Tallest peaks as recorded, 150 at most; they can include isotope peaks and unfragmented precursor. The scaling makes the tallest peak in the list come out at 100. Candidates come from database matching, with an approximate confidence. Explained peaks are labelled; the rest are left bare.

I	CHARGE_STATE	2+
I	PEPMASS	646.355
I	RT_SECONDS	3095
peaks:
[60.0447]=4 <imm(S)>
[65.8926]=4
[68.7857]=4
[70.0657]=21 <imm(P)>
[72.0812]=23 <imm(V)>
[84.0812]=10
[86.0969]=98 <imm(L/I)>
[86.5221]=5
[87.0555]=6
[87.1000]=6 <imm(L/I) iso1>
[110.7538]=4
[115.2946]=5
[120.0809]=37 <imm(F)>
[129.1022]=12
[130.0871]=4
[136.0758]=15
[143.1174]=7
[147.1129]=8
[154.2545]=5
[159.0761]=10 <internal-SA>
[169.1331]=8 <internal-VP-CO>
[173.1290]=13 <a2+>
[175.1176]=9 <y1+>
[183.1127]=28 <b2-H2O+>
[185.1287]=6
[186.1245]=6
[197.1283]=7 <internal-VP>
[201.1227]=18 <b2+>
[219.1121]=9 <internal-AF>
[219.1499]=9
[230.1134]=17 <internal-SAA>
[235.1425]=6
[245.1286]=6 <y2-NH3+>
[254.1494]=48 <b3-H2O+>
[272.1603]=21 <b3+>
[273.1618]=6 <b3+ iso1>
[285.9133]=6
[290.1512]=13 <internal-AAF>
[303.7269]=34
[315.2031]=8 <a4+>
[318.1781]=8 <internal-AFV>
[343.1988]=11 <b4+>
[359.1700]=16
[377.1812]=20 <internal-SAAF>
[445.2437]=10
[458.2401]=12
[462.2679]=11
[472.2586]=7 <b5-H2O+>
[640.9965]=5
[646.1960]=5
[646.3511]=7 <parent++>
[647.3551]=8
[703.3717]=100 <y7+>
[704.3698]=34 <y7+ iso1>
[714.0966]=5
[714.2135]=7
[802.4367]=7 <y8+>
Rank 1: LSAAFVPVSSASR [99%]
Modified residues: none
Chemical formula: C57H94N16O18
Calculated monoisotopic mass: 1290.6932 Da
Matched intensity: 72%
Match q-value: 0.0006
Taxon: Fructobacillus tropaeoli
Stretches of unproven order: L1-S2, P7-S12

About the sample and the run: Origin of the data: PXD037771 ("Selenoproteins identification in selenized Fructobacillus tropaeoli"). The sample is from Fructobacillus tropaeoli. Sample conditions: strain: CRL 2034; material: cell-free extract; medium: MRSf; time: 24 h growth; extract: size-exclusion chromatography selenium peak fraction, trypsin digest. Enzymatic digestion was performed using trypsin. Acquisition: HCD on Q Exactive HF.